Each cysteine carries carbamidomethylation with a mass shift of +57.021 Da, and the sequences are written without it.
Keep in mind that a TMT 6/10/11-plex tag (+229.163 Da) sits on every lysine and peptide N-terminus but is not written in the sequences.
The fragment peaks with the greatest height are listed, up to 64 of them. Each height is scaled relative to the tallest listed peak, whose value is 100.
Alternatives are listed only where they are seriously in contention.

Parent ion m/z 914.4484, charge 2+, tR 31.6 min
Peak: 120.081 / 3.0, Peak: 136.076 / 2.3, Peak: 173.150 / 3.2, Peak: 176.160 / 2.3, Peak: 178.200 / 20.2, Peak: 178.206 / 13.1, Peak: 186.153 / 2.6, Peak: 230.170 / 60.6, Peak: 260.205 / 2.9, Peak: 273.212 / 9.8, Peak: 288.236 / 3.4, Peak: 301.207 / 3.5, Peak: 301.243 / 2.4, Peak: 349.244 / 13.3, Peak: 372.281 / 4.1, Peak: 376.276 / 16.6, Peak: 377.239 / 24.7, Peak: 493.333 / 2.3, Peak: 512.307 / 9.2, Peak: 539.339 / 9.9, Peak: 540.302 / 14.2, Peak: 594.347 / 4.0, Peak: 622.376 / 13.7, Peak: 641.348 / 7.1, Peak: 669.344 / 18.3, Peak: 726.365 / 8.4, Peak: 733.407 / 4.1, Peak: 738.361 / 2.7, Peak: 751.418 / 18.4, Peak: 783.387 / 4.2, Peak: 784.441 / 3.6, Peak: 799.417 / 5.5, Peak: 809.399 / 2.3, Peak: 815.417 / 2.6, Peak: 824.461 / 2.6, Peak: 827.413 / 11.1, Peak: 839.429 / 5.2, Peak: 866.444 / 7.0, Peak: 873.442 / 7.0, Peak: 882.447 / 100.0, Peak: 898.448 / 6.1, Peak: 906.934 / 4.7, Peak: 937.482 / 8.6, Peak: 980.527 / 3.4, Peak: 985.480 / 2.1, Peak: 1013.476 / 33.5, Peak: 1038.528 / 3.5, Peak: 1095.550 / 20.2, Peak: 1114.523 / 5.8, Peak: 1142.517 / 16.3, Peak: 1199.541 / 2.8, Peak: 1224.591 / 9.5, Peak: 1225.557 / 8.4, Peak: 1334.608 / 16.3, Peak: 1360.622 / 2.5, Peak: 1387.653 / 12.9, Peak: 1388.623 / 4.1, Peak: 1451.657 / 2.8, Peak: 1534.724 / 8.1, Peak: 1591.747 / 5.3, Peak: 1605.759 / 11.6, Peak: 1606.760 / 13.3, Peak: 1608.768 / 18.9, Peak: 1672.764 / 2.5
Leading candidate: FYEGTADEM[Oxidation]YK
Confidence in the match: 0.99
Alternative assignments: none found
Mods: oxidation on M9 | Chemical formula: C77[13C]8H124N14[15N]2O26S | Calculated monoisotopic mass: 1826.8802 Da | Precursor error: +1.1 ppm | Bonds covered: 10 of 10 | Organism: Mus musculus | Precursor neutral mass: 1826.882 Da | Residues the ladder does not order: none
What each peak is: 120.081 immonium F | 136.076 immonium Y | 230.170 tag ion | 349.244 a1 | 376.276 y1 | 377.239 b1 | 512.307 a2 | 539.339 y2 | 540.302 b2 | 622.376 y3-CH4SO | 641.348 a3 | 669.344 b3 | 726.365 b4 | 751.418 y4-CH4SO | 799.417 a5 | 809.399 b5-H2O | 815.417 y4 | 827.413 b5 | 866.444 y5-CH4SO | 882.447 precursor-CH4SO(2+) | 898.448 b6 | 937.482 y6-CH4SO | 985.480 a7 | 1013.476 b7 | 1038.528 y7-CH4SO | 1095.550 y8-CH4SO | 1114.523 a8 | 1142.517 b8 | 1224.591 y9-CH4SO | 1225.557 b9-CH4SO | 1387.653 y10-CH4SO | 1388.623 b10-CH4SO | 1451.657 y10

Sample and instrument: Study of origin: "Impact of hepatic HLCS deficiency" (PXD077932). The sample originates from Mus musculus. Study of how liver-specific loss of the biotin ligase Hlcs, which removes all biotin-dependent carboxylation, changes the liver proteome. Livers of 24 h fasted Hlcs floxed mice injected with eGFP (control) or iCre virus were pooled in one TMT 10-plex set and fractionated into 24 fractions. Recorded for this sample: run type: fraction series; material: liver; genotype: Hlcs floxed; time: 24 h fasted; tmt mix: eGFP-injected control and iCre-injected Hlcs liver knockout; fraction: 1. Digestion was done with trypsin. The peptide ions were fragmented by HCD; the mass spectrometer was Orbitrap Fusion Lumos.